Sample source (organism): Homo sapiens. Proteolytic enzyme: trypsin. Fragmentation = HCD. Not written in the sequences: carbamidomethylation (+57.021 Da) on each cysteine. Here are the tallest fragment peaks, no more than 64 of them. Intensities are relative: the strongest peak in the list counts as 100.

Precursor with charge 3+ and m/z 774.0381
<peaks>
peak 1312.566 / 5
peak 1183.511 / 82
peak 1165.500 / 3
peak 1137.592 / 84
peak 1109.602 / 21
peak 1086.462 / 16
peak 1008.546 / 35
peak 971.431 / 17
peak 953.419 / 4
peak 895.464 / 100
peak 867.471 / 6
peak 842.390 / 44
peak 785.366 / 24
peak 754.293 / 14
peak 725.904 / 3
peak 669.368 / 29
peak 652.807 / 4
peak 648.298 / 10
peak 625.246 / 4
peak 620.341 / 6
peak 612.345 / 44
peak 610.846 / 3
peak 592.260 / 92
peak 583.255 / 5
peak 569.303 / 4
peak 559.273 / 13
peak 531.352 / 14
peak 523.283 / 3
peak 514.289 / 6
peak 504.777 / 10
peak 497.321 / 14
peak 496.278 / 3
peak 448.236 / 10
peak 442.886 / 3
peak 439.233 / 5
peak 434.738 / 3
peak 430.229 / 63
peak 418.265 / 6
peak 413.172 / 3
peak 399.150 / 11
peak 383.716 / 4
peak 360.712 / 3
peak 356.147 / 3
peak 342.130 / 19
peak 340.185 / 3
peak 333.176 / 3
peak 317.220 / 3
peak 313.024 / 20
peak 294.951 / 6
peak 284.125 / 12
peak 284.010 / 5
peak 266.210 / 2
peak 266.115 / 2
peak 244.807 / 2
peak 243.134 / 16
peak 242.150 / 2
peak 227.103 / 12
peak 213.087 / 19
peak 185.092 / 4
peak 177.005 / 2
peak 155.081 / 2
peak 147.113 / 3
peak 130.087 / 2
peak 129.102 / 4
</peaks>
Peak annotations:
147.11 → y1 +K
333.18 → y3 +GE
430.23 → y4 +P
559.27 → y5 +E
785.37 → y7 +PE
842.39 → y8 +G
971.43 → y9 +E
1086.46 → y10 +D
1183.51 → y11 +P
592.26 → y11^2
1312.57 → y12 +E
497.32 → b5
612.35 → b6 +D
669.37 → b7 +G
383.72 → b8^2 +P
895.46 → b9 +E
448.24 → b9^2
1008.55 → b10 +L
504.78 → b10^2
1137.59 → b11 +E
569.30 → b11^2
129.10 → y1-H2O
130.09 → y1-NH3
953.42 → y9-H2O
1165.50 → y11-H2O
583.26 → y11-H2O^2
439.23 → b9-H2O^2
867.47 → a9
1109.60 → a11
155.08 → internal-GP
185.09 → internal-PD-CO
213.09 → internal-PD
227.10 → internal-PE
243.13 → internal-EL
266.12 → internal-GPE-H2O
284.13 → internal-GPE
340.19 → internal-PEL
342.13 → internal-EPD
356.15 → internal-PEE
399.15 → internal-DGPE
625.25 → internal-PDEGPE
Call: RGIGLDGPELEPDEGPEEPGEK
How sure: 0.99
Mods: none; Explained intensity: 87%; Protein's organism: Homo sapiens